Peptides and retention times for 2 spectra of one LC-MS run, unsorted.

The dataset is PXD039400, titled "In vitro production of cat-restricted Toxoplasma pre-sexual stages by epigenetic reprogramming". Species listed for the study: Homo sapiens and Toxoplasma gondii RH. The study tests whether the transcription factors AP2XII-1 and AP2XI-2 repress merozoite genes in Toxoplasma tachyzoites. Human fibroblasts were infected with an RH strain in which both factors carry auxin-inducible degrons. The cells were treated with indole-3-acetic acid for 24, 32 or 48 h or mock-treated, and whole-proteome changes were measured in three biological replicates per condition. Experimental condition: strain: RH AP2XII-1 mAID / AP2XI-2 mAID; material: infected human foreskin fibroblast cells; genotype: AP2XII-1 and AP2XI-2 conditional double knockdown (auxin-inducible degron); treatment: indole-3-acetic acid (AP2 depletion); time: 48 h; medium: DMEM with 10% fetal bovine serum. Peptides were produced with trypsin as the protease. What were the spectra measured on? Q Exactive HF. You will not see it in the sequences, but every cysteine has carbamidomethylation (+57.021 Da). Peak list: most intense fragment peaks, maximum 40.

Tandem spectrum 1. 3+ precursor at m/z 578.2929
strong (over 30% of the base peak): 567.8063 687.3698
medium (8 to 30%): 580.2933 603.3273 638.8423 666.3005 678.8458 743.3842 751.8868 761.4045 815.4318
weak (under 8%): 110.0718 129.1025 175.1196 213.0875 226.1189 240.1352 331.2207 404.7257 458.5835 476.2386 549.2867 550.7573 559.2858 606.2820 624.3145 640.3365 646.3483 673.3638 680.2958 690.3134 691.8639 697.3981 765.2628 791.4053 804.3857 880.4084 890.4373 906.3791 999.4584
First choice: ETEPAAPQTPAPPDRR (confidence 99%)
Assignments: 175.12 y1; 213.09 b2-H2O; 226.12 internal PQ; 240.14 internal PAA; 331.22 y2; 404.73 y7 2+; 458.58 y13 3+; 567.81 y10 2+; 603.33 y11 2+; 638.84 y12 2+; 687.37 y13 2+; 743.38 y14-NH3 2+; 751.89 y14 2+
RT (min): 47.5

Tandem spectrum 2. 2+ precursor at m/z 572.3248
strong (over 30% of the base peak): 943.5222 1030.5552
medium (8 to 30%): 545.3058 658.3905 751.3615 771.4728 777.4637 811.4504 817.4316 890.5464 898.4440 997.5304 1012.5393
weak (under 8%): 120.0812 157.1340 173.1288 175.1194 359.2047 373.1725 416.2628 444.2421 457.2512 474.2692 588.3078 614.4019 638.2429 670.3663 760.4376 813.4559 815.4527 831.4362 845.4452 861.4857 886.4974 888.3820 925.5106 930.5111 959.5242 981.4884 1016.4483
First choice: ISGDILEIQR (confidence 99%)
Assignments: 173.13 a2; 175.12 y1; 373.17 b4; 416.26 y3; 545.31 y4; 658.39 y5; 771.47 y6; 886.50 y7; 925.51 y8-H2O; 943.52 y8; 1012.54 y9-H2O; 1030.56 y9
RT (min): 94.2